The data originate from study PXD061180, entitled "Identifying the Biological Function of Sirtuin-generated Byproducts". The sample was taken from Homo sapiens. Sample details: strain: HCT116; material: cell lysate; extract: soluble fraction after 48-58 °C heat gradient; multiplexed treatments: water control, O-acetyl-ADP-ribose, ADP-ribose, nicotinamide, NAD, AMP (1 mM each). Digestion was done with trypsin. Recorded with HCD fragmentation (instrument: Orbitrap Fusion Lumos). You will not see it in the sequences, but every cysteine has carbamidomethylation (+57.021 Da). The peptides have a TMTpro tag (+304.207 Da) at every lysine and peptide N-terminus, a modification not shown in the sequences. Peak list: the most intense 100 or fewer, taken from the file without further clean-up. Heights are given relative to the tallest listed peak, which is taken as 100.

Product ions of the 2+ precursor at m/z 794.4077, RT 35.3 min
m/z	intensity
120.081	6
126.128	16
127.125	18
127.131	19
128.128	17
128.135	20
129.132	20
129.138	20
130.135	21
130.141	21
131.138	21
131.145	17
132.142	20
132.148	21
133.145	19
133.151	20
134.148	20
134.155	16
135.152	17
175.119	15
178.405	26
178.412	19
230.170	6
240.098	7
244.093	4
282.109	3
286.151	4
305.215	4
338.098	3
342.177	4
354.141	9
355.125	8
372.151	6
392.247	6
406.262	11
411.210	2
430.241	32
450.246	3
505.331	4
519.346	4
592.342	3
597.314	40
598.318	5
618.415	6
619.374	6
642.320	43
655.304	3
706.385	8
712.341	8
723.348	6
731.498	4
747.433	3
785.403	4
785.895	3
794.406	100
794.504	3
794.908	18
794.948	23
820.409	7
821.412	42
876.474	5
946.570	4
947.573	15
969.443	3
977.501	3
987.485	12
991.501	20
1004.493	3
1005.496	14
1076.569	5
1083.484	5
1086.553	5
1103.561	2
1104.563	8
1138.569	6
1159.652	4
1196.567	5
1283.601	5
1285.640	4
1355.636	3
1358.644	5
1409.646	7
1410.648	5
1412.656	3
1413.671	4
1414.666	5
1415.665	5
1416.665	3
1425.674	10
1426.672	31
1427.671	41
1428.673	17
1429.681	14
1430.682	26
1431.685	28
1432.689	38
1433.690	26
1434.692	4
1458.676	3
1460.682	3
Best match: SLNQEDFFQR
Confidence: confident
Could also be: n/a
Bond coverage: 9 of 9 | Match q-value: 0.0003 | Species: Homo sapiens | Observed mass: 1586.801 Da | Residues whose order the peaks leave open: none
Explained peaks:
imm(F): 120.081
reporter ion: 126.128
reporter ion: 127.125
reporter ion: 127.131
reporter ion: 128.128
reporter ion: 128.135
reporter ion: 129.132
reporter ion: 129.138
reporter ion: 130.135
reporter ion: 130.141
reporter ion: 131.138
reporter ion: 131.145
reporter ion: 132.142
reporter ion: 132.148
reporter ion: 133.145
reporter ion: 133.151
reporter ion: 134.148
reporter ion: 134.155
reporter ion: 135.152
y1: 175.119
y2-NH3: 286.151
intact tag: 305.215
NQE-H2O internal: 354.141
NQE internal: 372.151
b1: 392.247
y3: 450.246
b2: 505.331
y4: 597.314
y4 M+1: 598.318
b3: 619.374
y5: 712.341
b4: 747.433
prec-H2O++: 785.403
prec-NH3++: 785.895
prec++: 794.406
prec++ M+1: 794.908
b5: 876.474
y7: 969.443
b6: 991.501
y8: 1083.484
b7: 1138.569
y9: 1196.567
b8: 1285.640